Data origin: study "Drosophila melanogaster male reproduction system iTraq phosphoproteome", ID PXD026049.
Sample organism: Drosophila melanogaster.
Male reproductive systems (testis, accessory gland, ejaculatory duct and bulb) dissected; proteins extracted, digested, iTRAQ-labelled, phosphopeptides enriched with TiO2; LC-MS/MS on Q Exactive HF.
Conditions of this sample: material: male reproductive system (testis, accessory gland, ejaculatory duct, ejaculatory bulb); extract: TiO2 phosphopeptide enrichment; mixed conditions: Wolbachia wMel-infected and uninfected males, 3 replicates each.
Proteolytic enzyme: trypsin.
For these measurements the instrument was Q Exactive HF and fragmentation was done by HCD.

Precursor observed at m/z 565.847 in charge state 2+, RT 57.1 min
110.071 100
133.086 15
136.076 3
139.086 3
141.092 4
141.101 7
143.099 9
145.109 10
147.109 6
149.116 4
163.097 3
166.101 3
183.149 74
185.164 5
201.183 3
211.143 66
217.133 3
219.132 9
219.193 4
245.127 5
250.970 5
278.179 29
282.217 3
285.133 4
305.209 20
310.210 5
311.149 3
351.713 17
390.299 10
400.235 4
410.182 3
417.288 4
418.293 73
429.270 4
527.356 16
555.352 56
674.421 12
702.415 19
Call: (itraq8)-IHFPLVT - very likely
Modifications: an iTRAQ 8-plex tag on the N-terminus | Monoisotopic mass: 1129.6802 Da | Bonds covered: 5 of 6
Matched peaks:
110.071 100 imm H
133.086 15 none
136.076 3 none
139.086 3 none
141.092 4 none
141.101 7 none
143.099 9 none
145.109 10 none
147.109 6 none
149.116 4 none
163.097 3 none
166.101 3 none
183.149 74 PL-CO internal
185.164 5 none
201.183 3 none
211.143 66 PL internal
217.133 3 FP-CO internal
219.132 9 y2
219.193 4 none
245.127 5 FP internal
250.970 5 none
278.179 29 none
282.217 3 none
285.133 4 HF internal
305.209 20 intact tag
310.210 5 PLV internal
311.149 3 none
351.713 17 none
390.299 10 a1
400.235 4 b4²⁺
410.182 3 none
417.288 4 none
418.293 73 b1
429.270 4 y4
527.356 16 a2
555.352 56 b2
674.421 12 a3
702.415 19 b3